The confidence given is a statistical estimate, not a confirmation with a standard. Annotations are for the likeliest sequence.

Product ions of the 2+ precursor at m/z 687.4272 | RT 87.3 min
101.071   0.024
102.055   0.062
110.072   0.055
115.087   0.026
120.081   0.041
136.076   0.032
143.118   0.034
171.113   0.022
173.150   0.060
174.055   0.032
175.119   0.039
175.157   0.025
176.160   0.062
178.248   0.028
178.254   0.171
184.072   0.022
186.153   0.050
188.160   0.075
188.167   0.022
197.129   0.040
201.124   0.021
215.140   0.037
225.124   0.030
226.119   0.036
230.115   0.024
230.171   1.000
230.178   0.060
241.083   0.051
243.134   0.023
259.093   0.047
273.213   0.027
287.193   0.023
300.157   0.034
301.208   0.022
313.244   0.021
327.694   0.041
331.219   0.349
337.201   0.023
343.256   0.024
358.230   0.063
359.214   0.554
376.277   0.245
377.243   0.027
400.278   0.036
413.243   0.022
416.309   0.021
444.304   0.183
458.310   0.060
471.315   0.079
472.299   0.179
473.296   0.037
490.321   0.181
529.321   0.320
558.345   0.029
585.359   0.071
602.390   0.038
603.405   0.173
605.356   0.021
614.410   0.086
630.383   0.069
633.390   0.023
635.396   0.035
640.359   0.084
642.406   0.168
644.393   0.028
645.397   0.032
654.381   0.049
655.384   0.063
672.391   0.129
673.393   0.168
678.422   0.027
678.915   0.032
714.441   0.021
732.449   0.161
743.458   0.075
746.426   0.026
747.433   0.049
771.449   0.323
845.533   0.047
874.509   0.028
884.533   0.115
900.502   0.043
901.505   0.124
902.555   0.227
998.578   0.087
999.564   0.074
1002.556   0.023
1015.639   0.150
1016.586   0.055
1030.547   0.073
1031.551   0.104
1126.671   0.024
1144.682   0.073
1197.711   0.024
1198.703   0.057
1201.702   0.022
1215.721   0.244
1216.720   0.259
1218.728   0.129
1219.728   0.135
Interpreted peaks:
376.277	y1
490.321	y2
603.405	y3
732.449	y4
845.533	y5
902.555	y6
1015.639	y7
359.214	b1
472.299	b2
529.321	b3
642.406	b4
771.449	b5
884.533	b6
998.578	b7
473.296	y2-NH3
714.441	y4-H2O
331.219	a1
444.304	a2
614.410	a4
743.458	a5
678.422	p-H2O++
678.915	p-NH3++
143.118	internal-LG-CO
171.113	internal-LG
215.140	internal-LE-CO
225.124	internal-LE-H2O
243.134	internal-LE
300.157	internal-GLE
413.243	internal-LGLE
102.055	immonium E
230.171	whole tag
ID: (tmt)-ELGLEINK(tmt) (prob. 80%); or (tmt)-EIGIELNK(tmt) (prob. 15%)
These differ only by I and L, which have the same mass.
Measured neutral mass: 1372.840 Da

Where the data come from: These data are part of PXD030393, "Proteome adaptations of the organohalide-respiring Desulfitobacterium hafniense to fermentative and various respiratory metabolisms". Taxon: Desulfitobacterium hafniense DCB-2. Conditions of this sample: strain: DCB-2; material: cells; extract: OFF-Gel peptide fraction; fraction: 02. The digest was prepared with trypsin. Acquisition details: instrument Orbitrap Fusion Lumos, fragmentation HCD.